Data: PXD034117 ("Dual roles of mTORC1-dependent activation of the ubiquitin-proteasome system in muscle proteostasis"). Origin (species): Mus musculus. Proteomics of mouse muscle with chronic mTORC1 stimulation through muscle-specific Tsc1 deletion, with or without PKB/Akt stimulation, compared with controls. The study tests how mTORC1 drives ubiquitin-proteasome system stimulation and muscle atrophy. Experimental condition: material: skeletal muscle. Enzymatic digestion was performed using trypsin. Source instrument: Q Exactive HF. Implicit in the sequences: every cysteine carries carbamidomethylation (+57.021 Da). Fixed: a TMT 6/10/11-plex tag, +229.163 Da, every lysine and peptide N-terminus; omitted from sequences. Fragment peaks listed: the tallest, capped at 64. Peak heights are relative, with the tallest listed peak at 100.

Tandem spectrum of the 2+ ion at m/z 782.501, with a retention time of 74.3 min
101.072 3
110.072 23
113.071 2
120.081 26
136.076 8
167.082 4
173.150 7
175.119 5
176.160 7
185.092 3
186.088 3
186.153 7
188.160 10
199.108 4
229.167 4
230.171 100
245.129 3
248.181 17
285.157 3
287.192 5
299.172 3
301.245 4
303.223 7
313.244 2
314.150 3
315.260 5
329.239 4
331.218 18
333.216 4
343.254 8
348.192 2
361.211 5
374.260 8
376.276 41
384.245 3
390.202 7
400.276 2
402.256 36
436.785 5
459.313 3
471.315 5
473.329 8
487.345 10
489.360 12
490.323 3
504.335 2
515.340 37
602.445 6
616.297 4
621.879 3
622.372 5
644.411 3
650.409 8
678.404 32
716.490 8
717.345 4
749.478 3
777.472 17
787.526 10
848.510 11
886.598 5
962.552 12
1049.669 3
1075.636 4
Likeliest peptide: TALYVANLIK
Conf.: confident, 99%
Calculated monoisotopic mass: 1562.9802 Da
Explained intensity: 65%
Neutral mass: 1562.987 Da
Cleavage: one end was not made by the enzyme
Order taken from the database: none
Annotation: 136.076 imm Y, 186.088 internal-AN, 230.171 cleaved tag, 285.157 internal-VAN, 299.172 internal-ANL, 303.223 a1, 331.218 b1, 348.192 internal-ALY, 374.260 a2, 376.276 y1, 384.245 b2-H2O, 402.256 b2, 487.345 a3, 489.360 y2, 515.340 b3, 602.445 y3, 650.409 a4, 678.404 b4, 716.490 y4, 749.478 a5, 777.472 b5, 787.526 y5, 848.510 b6, 886.598 y6, 962.552 b7, 1075.636 b8